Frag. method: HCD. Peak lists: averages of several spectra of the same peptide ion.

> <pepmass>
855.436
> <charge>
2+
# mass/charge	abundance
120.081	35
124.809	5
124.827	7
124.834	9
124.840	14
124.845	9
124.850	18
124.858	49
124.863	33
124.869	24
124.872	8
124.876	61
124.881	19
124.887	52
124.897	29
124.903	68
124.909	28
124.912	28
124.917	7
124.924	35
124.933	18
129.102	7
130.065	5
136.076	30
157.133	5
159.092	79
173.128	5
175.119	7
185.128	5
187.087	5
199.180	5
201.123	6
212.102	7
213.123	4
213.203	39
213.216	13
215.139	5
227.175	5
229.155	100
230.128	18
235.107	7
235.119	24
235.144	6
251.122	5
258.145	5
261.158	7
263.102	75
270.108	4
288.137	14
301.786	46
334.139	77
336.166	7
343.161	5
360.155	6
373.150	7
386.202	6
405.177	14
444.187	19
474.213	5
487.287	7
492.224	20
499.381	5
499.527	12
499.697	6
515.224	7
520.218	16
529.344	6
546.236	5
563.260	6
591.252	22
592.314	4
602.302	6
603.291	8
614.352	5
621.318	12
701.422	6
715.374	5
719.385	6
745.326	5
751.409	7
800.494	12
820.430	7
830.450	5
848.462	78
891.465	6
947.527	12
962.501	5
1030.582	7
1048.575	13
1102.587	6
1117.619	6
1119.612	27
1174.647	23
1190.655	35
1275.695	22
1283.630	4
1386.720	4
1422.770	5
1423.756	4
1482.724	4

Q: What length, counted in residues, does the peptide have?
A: 16 residues.

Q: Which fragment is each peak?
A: y2 = 229.155; W immonium = 159.092; y8 = 848.462; b3 = 334.139; b2 = 263.102; y12 = 1190.655; F immonium = 120.081; y11 = 1119.612; b5 = 591.252; a4 = 492.224; internal DAWA = 444.187; b4 = 520.218; y10 = 1048.575; y9 = 947.527; a2 = 235.107; y7 = 751.409; internal PHT = 336.166; internal DAW = 373.150; y11-NH3 = 1102.587; a5 = 563.260; internal TIGN = 386.202; y8-H2O = 830.450; y6 = 614.352; b7-H2O = 745.326

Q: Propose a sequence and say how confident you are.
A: FDAWAATVPHTIGNPL, probability 99%

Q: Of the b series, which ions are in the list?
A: b2, b3, b4 and b5.

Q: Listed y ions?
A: y2, y6, y7, y8, y9, y10, y11 and y12.

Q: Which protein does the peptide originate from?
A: Uronate isomerase (uxaC, P0A8G3), residues 85 to 100.